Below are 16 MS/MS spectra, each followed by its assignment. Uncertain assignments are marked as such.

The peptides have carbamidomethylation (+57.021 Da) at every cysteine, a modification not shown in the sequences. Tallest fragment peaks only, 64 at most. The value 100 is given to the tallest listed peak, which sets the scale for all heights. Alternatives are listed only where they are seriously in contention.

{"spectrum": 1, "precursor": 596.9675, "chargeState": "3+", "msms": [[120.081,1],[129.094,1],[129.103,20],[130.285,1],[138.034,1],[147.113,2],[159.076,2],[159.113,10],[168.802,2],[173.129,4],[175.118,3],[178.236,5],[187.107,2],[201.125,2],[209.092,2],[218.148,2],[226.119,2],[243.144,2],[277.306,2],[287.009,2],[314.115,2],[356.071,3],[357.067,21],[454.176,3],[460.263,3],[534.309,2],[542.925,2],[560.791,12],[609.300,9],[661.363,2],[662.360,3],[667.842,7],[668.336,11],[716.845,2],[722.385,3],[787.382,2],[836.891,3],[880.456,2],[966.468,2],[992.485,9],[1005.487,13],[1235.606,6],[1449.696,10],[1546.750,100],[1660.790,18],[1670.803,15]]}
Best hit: KNPDVDTSFLPDRER [high, 99%]
Calculated mass: 1787.8802 Da
Peak labels:
  175.118 y1
  460.263 y3
  560.791 y9++
  1235.606 y10
  667.842 y11++
  1449.696 y12
  1546.750 y13
  1660.790 y14
  243.144 b2
  609.300 y10-H2O++
  716.845 y12-NH3++
  226.119 b2-NH3
  120.081 F immonium

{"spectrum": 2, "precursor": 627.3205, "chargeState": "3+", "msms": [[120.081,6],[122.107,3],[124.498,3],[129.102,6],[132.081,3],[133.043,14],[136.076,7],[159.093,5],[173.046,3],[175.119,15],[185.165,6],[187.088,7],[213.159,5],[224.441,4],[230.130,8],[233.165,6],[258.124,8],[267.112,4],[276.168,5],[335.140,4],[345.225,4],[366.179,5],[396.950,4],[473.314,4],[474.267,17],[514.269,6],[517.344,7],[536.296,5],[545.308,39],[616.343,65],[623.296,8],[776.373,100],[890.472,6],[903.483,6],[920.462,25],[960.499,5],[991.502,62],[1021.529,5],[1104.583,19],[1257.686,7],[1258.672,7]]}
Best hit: AWVEHPSLALCAAEAVR [high, 99%]
Calculated mass: 1878.9411 Da
Peak labels:
  175.119 y1
  345.225 y3
  474.267 y4
  545.308 y5
  616.343 y6
  776.373 y7
  960.499 y9
  258.124 b2
  623.296 b5
  920.462 b8
  991.502 b9
  1104.583 b10
  230.130 a2
  366.179 int. VEH
  133.043 C(cam) immonium
  159.093 W immonium

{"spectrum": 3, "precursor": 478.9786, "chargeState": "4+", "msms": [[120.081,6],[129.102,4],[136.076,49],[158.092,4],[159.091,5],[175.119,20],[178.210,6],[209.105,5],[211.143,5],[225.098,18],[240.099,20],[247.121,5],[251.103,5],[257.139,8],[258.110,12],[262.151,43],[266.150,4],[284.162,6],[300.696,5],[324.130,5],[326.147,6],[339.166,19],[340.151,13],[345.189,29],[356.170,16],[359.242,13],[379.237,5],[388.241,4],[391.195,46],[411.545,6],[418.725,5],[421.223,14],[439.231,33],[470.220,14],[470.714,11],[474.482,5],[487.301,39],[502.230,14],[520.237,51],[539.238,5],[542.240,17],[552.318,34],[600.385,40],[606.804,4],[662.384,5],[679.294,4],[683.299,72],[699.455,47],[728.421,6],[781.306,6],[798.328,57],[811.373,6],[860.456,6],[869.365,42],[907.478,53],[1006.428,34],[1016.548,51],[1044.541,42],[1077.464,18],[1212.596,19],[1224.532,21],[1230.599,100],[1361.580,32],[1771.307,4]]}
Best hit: HSTLLHFAHADYEESR [high, 99%]
Calculated mass: 1911.8864 Da
Peak labels:
  175.119 y1
  262.151 y2
  391.195 y3
  520.237 y4
  683.299 y5
  798.328 y6
  869.365 y7
  1006.428 y8
  1077.464 y9
  539.238 y9++
  1224.532 y10
  1361.580 y11
  225.098 b2
  326.147 b3
  439.231 b4
  552.318 b5
  345.189 b6++
  418.725 b7++
  907.478 b8
  1044.541 b9
  1230.599 b11
  158.092 y1-NH3
  502.230 y4-H2O
  781.306 y6-NH3
  421.223 b4-H2O
  1212.596 b11-H2O
  606.804 b11-H2O++
  1016.548 a9
  474.482 p-H2O++++
  209.105 int. AH
  324.130 int. HAD
  356.170 int. HFA
  120.081 F immonium
  136.076 Y immonium

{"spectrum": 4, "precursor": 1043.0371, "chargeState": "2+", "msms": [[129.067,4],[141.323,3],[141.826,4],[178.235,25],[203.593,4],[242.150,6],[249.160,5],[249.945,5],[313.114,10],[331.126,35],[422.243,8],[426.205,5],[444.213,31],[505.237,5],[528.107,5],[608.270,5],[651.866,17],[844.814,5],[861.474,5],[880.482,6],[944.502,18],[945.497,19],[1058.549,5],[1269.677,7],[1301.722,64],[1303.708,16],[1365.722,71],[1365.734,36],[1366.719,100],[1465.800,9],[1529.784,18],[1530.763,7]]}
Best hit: ISDGAIYPPLNPATAVM[+15.9949]NPK [fairly high, 90%]
Calculated mass: 2084.0612 Da
Peak labels:
  505.237 y4
  944.502 y9
  1058.549 y10
  1365.722 y13
  444.213 b5
  426.205 b5-H2O
  242.150 int. GAI
  331.126 int. SDGA
  422.243 int. PPLN
  1366.719 y13 iso1

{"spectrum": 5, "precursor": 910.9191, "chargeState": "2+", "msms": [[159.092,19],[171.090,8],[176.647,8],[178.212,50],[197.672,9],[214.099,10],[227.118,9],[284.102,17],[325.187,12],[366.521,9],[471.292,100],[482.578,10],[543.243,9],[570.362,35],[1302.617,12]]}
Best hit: WNSMSDMENGVVPAGVK [low, 60%]
Peak labels:
  471.292 y5
  570.362 y6
  1302.617 y13
  284.102 b2-NH3
  325.187 int. VPAG
  159.092 W immonium

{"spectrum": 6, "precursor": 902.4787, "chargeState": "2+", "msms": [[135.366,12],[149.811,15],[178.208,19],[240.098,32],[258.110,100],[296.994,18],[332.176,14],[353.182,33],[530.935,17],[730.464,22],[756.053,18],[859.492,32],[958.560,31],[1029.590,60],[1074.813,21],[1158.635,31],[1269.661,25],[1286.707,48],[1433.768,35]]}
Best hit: EQLFQEAVETLQQLK [high, 99%]
Calculated mass: 1802.9414 Da
Peak labels:
  859.492 y7
  958.560 y8
  1029.590 y9
  1158.635 y10
  1286.707 y11
  1433.768 y12
  258.110 b2
  1269.661 y11-NH3
  240.098 b2-H2O
  353.182 b3-H2O

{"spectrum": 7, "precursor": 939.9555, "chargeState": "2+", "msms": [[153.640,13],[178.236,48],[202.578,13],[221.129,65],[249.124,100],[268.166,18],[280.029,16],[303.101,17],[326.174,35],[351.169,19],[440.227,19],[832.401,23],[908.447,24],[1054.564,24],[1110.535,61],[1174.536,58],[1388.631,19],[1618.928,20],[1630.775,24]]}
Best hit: TFIETITTTYEDLGM[+15.9949]K [low, 60%]
Peak labels:
  351.169 y3
  1174.536 y10
  1630.775 y14
  249.124 b2
  1110.535 y10-CH4SO
  221.129 a2

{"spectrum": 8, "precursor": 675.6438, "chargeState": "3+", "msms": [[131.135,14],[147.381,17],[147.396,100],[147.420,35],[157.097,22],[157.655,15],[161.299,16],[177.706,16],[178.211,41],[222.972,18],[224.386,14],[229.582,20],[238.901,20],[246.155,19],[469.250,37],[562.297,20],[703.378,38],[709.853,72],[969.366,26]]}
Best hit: SPAGM[+15.9949]M[+15.9949]PGTPEPHGSLAEAR [low, 60%]
Peak labels:
  246.155 y2
  703.378 y7
  469.250 y9++
  709.853 y14++
  157.097 a2

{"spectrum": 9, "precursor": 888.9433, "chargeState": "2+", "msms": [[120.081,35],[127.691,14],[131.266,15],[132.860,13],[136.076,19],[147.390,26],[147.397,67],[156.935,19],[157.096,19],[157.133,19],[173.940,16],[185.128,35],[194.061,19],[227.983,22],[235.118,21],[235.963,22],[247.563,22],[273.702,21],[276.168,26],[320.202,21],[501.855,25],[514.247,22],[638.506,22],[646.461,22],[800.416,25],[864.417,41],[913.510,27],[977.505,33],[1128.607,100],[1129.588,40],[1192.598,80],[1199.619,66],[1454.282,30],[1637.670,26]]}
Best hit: AIEEAASQIEGM[+15.9949]LAATR [fairly high, 90%]
Calculated mass: 1775.8724 Da
Peak labels:
  276.168 y2
  864.417 y8
  977.505 y9
  1192.598 y11
  185.128 b2
  514.247 b5
  913.510 y9-CH4SO
  157.133 a2

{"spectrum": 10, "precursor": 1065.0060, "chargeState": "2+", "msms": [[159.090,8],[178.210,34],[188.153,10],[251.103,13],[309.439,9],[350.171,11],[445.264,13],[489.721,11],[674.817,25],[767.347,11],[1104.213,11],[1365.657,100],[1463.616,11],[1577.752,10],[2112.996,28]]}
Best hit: SYVWLDQYEISQGDNRR [fairly high, 90%]
Calculated mass: 2127.9974 Da
Peak labels:
  445.264 y3
  1365.657 y11
  251.103 b2
  350.171 b3
  674.817 y11-NH3++
  159.090 W immonium

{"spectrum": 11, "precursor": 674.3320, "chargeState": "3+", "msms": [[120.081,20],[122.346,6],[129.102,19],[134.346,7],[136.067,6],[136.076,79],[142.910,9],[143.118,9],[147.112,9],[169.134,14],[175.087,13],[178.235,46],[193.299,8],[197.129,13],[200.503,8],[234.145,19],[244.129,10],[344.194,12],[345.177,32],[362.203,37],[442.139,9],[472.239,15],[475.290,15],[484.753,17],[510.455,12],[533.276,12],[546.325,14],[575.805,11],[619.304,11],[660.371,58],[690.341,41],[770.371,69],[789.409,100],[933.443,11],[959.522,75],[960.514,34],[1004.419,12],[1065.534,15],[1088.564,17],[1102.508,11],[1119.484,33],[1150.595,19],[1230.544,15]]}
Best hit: LDKDPSNYEGIENAIQSK [high, 99%]
Calculated mass: 2019.9749 Da
Peak labels:
  147.112 y1
  234.145 y2
  362.203 y3
  475.290 y4
  546.325 y5
  660.371 y6
  789.409 y7
  959.522 y9
  1088.564 y10
  472.239 b4
  770.371 b7
  933.443 b8
  1119.484 b10
  129.102 y1-H2O
  344.194 y3-H2O
  345.177 y3-NH3
  244.129 int. DK
  136.076 Y immonium

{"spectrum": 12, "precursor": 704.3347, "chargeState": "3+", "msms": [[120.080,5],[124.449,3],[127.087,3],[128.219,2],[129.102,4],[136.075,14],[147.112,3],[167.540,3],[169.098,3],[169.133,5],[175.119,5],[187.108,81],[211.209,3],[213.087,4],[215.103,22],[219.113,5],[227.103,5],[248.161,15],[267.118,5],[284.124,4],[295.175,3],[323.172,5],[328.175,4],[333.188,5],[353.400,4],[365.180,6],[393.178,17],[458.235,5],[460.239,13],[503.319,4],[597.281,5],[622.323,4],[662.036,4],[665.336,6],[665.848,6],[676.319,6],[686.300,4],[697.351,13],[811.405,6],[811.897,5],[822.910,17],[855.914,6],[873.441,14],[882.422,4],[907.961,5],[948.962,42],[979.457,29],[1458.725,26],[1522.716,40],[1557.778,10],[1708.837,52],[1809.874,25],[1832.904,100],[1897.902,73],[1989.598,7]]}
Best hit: DVSTSVESLVDM[+15.9949]LDRDSAR [high, 99%]
Calculated mass: 2109.9848 Da
Peak labels:
  175.119 y1
  333.188 y3
  979.457 y8
  597.281 y10++
  697.351 y12++
  1522.716 y13
  811.405 y14++
  1708.837 y15
  1809.874 y16
  948.962 y17++
  215.103 b2
  1458.725 y13-CH4SO
  1832.904 y17-CH4SO
  284.124 b3-H2O
  187.108 a2

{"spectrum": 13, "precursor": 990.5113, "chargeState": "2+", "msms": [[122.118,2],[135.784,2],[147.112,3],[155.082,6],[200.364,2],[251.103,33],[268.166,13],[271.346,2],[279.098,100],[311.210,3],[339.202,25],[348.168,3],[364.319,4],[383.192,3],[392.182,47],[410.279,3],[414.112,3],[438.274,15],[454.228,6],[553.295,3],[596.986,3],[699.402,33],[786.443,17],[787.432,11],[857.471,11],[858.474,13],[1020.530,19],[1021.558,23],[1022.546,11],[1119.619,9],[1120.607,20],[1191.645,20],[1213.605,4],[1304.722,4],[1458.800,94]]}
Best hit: DYLMPGLAVYASPENLVK [fairly high, 90%]
Calculated mass: 1979.0074 Da
Peak labels:
  147.112 y1
  699.402 y6
  786.443 y7
  857.471 y8
  1020.530 y9
  1119.619 y10
  279.098 b2
  392.182 b3
  251.103 a2
  155.082 int. PG
  268.166 int. PGL
  339.202 int. PGLA
  438.274 int. PGLAV
  454.228 int. PENL
  553.295 int. PENLV

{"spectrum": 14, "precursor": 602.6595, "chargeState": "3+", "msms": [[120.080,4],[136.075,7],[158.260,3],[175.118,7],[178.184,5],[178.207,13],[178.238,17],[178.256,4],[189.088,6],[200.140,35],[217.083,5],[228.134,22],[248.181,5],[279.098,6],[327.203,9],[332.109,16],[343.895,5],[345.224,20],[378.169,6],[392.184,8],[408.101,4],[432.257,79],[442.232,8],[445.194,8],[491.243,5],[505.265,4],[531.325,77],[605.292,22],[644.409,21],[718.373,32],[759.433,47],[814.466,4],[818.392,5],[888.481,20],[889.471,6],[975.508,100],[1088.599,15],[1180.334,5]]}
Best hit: NLVDYLISEDLVSGLR [high, 99%]
Calculated mass: 1804.9571 Da
Peak labels:
  175.118 y1
  345.224 y3
  432.257 y4
  531.325 y5
  644.409 y6
  759.433 y7
  888.481 y8
  975.508 y9
  1088.599 y10
  228.134 b2
  327.203 b3
  442.232 b4
  605.292 b5
  718.373 b6
  200.140 a2
  189.088 int. SE-CO
  217.083 int. SE
  279.098 int. DY
  332.109 int. SED
  378.169 int. VDY
  392.184 int. DYL
  445.194 int. ISED
  505.265 int. DYLI
  136.075 Y immonium

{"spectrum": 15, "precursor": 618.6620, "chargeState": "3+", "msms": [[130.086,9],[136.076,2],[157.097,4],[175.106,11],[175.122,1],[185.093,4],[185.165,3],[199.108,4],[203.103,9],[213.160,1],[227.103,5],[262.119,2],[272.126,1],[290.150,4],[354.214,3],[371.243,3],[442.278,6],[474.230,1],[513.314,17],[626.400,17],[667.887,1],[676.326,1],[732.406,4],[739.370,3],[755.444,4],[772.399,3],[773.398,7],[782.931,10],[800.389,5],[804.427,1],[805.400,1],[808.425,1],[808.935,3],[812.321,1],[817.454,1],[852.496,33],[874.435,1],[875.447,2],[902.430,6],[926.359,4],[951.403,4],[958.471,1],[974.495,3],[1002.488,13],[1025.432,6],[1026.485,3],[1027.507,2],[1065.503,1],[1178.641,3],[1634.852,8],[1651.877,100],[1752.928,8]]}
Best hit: TTSTERPTQPELAAPVR [high, 99%]
Calculated mass: 1852.9643 Da
Peak labels:
  175.122 y1
  371.243 y3
  442.278 y4
  513.314 y5
  626.400 y6
  755.444 y7
  852.496 y8
  1178.641 y11
  667.887 y12++
  732.406 y13++
  782.931 y14++
  1651.877 y15
  1752.928 y16
  203.103 b2
  676.326 b6
  874.435 b8
  1002.488 b9
  354.214 y3-NH3
  1634.852 y15-NH3
  185.093 b2-H2O
  272.126 b3-H2O
  175.106 a2
  974.495 a9
  199.108 int. PT
  227.103 int. PE
  474.230 int. STER

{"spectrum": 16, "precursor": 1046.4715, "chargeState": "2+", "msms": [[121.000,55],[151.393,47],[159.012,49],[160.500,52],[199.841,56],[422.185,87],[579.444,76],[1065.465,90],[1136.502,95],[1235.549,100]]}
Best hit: DADAANWLVASGELAADSCR [low, 60%]
Peak labels:
  422.185 y3
  1065.465 y10
  1136.502 y11
  1235.549 y12

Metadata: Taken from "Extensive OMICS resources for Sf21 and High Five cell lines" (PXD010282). Species in the dataset: Spodoptera frugiperda and Trichoplusia ni. The protease here was trypsin. Fragment m/z values are singly charged equivalents where a charge could be assigned, and as recorded otherwise.